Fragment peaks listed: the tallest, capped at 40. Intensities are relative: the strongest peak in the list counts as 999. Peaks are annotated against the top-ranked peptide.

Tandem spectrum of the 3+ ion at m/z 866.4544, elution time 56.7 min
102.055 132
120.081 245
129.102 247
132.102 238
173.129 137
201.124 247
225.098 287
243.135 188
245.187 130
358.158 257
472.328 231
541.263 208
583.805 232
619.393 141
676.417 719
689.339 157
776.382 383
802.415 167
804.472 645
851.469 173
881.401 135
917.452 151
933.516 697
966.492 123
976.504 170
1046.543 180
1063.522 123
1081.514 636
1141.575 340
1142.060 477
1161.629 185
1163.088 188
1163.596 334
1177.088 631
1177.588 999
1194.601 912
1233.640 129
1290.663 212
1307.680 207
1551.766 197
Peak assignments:
- y1+, 132.102
- y2+, 245.187
- y4+, 472.328
- y5+, 619.393
- y6+, 676.417
- y7+, 804.472
- y8+, 933.516
- y10+, 1161.629
- y11+, 1290.663
- b2+, 201.124
- b8+, 851.469
- b9+, 966.492
- b10+, 1081.514
- b10++, 541.263
- b11+, 1194.601
- b12+, 1307.680
- b14+, 1551.766
- b14++, 776.382
- b19++, 1063.522
- b20++, 1141.575
- b21++, 1177.088
- b22++, 1233.640
- a2+, 173.129
- int. LE, 243.135
- immonium E, 102.055
- immonium F, 120.081
- b21++ 13C, 1177.588
Best match: LSIGTEHIDDILEDLEQGFRAIL (prob. 99%)
Formula: C115H185N29O39
Calculated monoisotopic mass: 2596.3384 Da
Precursor mass error: +1.1 ppm
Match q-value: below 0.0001
Protein: O-acetylhomoserine/O-acetylserine sulfhydrylase (Amuc_2013, B2UP52)
Taxon: Akkermansia muciniphila
Residues whose order the peaks leave open: L1-S2, I3-I8

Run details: Sample origin: Akkermansia muciniphila ATCC BAA-835. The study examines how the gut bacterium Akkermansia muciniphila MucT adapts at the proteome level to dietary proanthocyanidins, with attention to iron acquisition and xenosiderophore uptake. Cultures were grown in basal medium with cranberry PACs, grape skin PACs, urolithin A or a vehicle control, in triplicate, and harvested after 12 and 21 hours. Conditions of this sample: strain: MucT (ATCC BAA-835); material: cells; medium: basal medium; treatment: vehicle control; time: 21 h. Peptides were generated by digestion with trypsin. The instrument was Orbitrap Exploris 480, and the fragmentation method was HCD.